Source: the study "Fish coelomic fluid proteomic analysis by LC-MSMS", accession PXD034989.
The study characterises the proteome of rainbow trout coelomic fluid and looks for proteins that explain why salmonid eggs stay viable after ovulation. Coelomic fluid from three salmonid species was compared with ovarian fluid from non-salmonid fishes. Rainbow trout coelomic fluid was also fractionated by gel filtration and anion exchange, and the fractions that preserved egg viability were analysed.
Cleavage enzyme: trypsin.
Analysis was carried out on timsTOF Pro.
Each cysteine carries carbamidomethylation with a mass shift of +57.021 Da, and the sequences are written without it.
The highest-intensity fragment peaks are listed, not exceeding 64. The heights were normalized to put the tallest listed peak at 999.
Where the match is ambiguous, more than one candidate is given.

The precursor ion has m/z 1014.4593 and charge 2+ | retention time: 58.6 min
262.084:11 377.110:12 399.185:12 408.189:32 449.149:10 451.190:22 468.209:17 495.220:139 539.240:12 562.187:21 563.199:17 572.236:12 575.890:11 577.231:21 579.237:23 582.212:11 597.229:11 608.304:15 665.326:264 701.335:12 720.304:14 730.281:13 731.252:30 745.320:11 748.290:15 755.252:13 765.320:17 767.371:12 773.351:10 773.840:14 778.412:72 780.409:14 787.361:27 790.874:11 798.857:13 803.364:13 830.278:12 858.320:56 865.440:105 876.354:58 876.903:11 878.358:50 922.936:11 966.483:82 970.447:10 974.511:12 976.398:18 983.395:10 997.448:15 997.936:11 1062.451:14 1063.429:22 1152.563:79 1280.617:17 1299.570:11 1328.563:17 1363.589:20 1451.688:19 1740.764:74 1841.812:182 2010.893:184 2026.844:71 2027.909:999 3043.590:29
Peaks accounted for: 408.19 = y3 +CTK; 495.22 = y4 +S; 608.30 = y5 +L; 665.33 = y6 +G; 778.41 = y7 +L; 865.44 = y8 +S; 966.48 = y9 +T; 1152.56 = y10 +W; 1280.62 = y11 +Q; 1451.69 = y13 +GN; 790.87 = y14++ +E; 1740.76 = y15 +C; 1841.81 = y16 +T; 577.23 = b5; 748.29 = b7 +GN; 876.35 = b8 +Q; 1363.59 = b12; 730.28 = b7-H2O; 2027.91 = prec
Leading candidate: SVTCEGNQWTSLGLSCTK, confident, 99%
Modifications: only the fixed ones
Molecular formula: C83H134N24O31S2
Calculated mass: 2026.9088 Da
Bond coverage: 13 of 17
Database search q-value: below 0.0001
Protein match: Complement factor H isoform X1 (LOC113065508, A0A6P6M8J5)
Residues whose order the peaks leave open: S1-V2, G6-N7, C16-K18